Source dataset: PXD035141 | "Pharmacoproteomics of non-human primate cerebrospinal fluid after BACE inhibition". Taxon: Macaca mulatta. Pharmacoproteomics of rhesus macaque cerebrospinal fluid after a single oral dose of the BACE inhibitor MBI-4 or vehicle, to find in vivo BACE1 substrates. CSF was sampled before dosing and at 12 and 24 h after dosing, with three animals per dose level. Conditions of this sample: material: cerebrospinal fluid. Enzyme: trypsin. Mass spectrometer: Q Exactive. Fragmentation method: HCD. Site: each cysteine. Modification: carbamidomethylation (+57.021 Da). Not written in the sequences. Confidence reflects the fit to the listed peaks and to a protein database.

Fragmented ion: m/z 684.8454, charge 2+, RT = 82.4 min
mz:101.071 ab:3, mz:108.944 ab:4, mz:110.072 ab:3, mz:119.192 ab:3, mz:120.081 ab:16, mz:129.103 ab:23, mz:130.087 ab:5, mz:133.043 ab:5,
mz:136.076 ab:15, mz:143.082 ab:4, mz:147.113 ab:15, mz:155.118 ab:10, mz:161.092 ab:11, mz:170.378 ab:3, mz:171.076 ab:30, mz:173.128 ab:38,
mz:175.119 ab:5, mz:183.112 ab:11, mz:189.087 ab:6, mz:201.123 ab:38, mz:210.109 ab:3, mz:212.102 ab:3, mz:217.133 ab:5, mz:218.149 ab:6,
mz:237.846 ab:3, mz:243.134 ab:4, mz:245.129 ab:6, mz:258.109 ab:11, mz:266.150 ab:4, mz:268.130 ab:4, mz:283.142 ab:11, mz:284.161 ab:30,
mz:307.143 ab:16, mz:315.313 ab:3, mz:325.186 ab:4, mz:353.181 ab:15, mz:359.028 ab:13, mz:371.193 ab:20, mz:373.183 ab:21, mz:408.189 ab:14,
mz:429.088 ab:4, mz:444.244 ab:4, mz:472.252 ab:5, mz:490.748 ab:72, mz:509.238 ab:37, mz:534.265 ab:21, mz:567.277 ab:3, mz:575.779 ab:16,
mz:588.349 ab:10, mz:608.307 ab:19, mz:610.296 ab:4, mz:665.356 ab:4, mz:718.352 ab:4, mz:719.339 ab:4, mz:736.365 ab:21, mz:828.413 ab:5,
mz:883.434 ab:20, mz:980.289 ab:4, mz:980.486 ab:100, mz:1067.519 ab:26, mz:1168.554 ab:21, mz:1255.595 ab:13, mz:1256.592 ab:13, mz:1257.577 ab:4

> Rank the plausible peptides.
#1 ISTSPFQVTTCK	99%

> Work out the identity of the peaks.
[(101.071, "immonium Q"), (120.081, "immonium F"), (129.103, "y1-H2O"), (130.087, "y1-NH3"), (133.043, "immonium C(cam)"), (147.113, "y1"), (161.092, "ST-CO internal"), (171.076, "ST-H2O internal"), (173.128, "a2"), (183.112, "b2-H2O"), (189.087, "ST internal"), (201.123, "b2"), (217.133, "PF-CO internal"), (245.129, "PF internal"), (284.161, "b3-H2O"), (307.143, "y2"), (371.193, "b4-H2O"), (408.189, "y3"), (472.252, "PFQV internal"), (490.748, "y8^2"), (509.238, "y4"), (534.265, "y9^2"), (575.779, "y10-H2O^2"), (608.307, "y5"), (718.352, "y6-H2O"), (719.339, "y6-NH3"), (736.365, "y6"), (883.434, "y7"), (980.486, "y8"), (1067.519, "y9"), (1255.595, "y11"), (1256.592, "y11 isotope")]